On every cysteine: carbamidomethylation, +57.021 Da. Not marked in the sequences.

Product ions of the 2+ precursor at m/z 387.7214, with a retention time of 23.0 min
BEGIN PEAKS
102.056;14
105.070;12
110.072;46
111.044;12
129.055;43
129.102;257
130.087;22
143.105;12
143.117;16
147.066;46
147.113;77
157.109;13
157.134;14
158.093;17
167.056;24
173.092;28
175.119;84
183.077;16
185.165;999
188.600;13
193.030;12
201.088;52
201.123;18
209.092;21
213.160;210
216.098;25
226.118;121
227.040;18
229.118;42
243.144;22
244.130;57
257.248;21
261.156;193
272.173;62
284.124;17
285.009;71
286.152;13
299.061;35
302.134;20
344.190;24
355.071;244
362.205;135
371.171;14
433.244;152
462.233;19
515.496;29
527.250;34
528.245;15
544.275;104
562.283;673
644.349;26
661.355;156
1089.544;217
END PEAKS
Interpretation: LVEATNK
Confidence: 99%
Modifications: none
Chemical formula: C33H59N9O12
Labelled peaks: 102.056 [imm. E], 129.102 [y1-18], 130.087 [y1-17], 147.113 [y1], 173.092 [AT internal], 183.077 [EA-18 internal], 185.165 [a2], 201.088 [EA internal], 201.123 [VE-28 internal], 213.160 [b2], 216.098 [TN internal], 229.118 [VE internal], 243.144 [y2-18], 244.130 [y2-17], 261.156 [y2], 284.124 [EAT-18 internal], 302.134 [EAT internal], 344.190 [y3-18], 362.205 [y3], 433.244 [y4], 544.275 [y5-18], 562.283 [y5], 661.355 [y6]

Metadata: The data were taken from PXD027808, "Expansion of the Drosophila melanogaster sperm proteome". The sample was obtained from Drosophila melanogaster. Conditions of this sample: strain: w1118; material: sperm from seminal vesicles; time: 7 days old; medium: cornmeal medium. The sample was digested using trypsin. Instrument used: Q Exactive.